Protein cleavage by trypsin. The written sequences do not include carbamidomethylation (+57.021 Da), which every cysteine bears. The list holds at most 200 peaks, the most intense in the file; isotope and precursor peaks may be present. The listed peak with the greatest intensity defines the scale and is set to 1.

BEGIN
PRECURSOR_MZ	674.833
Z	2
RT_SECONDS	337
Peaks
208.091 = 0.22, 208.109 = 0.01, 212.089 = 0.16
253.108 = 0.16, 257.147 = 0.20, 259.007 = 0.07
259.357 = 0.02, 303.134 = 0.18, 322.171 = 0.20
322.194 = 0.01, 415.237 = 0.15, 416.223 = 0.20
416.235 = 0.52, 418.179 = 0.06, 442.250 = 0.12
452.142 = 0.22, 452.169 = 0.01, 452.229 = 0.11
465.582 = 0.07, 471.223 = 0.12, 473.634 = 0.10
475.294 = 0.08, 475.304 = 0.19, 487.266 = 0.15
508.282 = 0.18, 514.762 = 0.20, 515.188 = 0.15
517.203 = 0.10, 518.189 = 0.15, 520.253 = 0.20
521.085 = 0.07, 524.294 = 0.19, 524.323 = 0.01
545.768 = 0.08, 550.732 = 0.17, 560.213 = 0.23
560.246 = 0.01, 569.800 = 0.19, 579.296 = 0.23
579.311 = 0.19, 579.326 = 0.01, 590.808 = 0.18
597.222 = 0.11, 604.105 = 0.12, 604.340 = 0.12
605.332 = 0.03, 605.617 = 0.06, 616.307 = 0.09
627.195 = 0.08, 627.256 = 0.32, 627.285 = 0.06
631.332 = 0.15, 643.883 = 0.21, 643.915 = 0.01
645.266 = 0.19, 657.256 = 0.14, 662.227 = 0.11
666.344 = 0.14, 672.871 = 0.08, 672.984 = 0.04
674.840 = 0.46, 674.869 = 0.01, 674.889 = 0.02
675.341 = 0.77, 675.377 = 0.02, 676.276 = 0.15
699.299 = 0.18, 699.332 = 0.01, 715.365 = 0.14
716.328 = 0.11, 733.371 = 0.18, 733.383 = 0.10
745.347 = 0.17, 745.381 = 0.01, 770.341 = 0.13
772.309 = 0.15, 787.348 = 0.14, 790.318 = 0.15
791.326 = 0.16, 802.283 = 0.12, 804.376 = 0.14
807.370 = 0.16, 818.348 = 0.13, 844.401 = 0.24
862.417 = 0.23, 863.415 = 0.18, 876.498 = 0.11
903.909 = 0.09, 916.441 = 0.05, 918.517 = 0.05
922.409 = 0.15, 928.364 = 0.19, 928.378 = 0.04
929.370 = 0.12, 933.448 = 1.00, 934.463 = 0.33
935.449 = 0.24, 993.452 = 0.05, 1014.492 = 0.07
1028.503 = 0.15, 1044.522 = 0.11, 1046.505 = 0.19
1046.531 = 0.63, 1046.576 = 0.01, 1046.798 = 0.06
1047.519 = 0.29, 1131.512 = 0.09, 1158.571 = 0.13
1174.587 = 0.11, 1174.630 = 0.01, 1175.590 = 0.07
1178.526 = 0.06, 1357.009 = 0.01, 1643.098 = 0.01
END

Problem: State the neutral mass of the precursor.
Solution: (m/z − 1.00728) × 2 = 1347.651 Da.

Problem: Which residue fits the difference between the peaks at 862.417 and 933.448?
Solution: The peaks are 71.031 apart, matching alanine (A) with residue mass 71.037.

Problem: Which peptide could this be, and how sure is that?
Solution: SSQLAEEEEKAK
Certainty: confident, 99%
Alternative assignments: none

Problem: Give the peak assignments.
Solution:
303.134  b3
475.294  y4
514.762  y9-H2O 2+
579.296  y10-NH3 2+
604.340  y5
715.365  y6-H2O
733.371  y6
745.347  b7
844.401  y7-H2O
862.417  y7
863.415  y7 isotope
916.441  y8-NH3
933.448  y8
1046.531  y9
1131.512  b10
1174.587  y10
1175.590  y10 isotope

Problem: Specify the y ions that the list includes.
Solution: y4, y5, y6, y7, y8, y9 and y10.